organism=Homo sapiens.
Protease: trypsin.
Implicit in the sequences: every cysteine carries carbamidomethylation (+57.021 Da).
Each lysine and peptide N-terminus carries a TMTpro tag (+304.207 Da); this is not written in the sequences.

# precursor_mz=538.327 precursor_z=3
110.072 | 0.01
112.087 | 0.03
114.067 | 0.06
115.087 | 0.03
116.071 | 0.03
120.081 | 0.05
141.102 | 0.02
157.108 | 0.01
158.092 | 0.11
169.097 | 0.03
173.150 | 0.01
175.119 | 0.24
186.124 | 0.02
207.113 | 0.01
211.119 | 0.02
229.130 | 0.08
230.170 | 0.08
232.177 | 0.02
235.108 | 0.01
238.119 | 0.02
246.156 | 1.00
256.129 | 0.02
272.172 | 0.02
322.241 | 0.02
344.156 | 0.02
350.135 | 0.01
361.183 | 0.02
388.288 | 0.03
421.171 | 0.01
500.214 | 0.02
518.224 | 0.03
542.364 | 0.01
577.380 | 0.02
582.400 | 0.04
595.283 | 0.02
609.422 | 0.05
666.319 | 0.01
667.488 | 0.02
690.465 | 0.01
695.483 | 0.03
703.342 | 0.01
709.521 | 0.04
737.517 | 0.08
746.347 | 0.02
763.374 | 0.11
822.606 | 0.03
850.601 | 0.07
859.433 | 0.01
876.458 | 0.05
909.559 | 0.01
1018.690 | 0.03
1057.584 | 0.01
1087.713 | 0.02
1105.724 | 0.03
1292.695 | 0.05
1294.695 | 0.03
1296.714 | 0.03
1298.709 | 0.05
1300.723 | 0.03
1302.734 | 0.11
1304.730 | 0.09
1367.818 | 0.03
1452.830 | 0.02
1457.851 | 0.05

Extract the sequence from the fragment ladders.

Neutral mass 1611.959 Da (precursor m/z 538.327, 3+).

The y ions, taken from the C-terminus, build up from water plus a proton (19.018):
y1 175.119: +156.101 = R
y2 246.156: +71.037 = A
y3 361.183: +115.027 = D
y5 595.283: +234.100 = a gap that may be A + Y, or F + S, or H + P (this step gives no order)
y6 666.319: +71.036 = A
y7 763.374: +97.055 = P
y8 876.458: +113.084 = L/I
Step from the final y ion to the whole peptide (MH+): 736.51 = K(+304.21) with the terminal +304.21

Starting from a proton (1.007), the b series reads from the N-terminus:
b1 737.517: +736.510 = K(+304.21) with the terminal +304.21
b2 850.601: +113.084 = L/I
b4 1018.690: +168.089 = a gap that may be A + P (this step gives no order)
b5 1105.724: +87.034 = S
b7 1367.818: +262.094 = a gap that may be D + F, or M + M (this step gives no order)
MH+ less water exceeds the last b ion by 227.14, corresponding to a gap that may be A + R, or L/I + N, or Q + V (this step gives no order)

b 1105.724 plus y 361.183 differs from the neutral mass plus two protons by 147.07 = F

The matching peptide is KLPASFDAR; 1611.959 Da is its calculated mass. The steps do not tell L from I, so the letters chosen there are not shown by the ladders.

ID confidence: 0.99
Assigned peaks: Imm-R-NH3 at 112.087, Imm-F at 120.081, int. PA-CO at 141.102, y1-H2O at 157.108, y1-NH3 at 158.092, int. PA at 169.097, y1 at 175.119, int. SF-CO at 207.113, y2-NH3 at 229.130, int. SF at 235.108, int. PAS-H2O at 238.119, y2 at 246.156, int. PAS at 256.129, y3-NH3 at 344.156, int. SFD at 350.135, y3 at 361.183, int. ASFD at 421.171, int. PASFD at 518.224, y5 at 595.283, y6 at 666.319, a1 at 709.521, b1 at 737.517, y7-NH3 at 746.347, y7 at 763.374, a2 at 822.606, b2 at 850.601, y8-NH3 at 859.433, y8 at 876.458, b4 at 1018.690, b5-H2O at 1087.713, b5 at 1105.724, b7 at 1367.818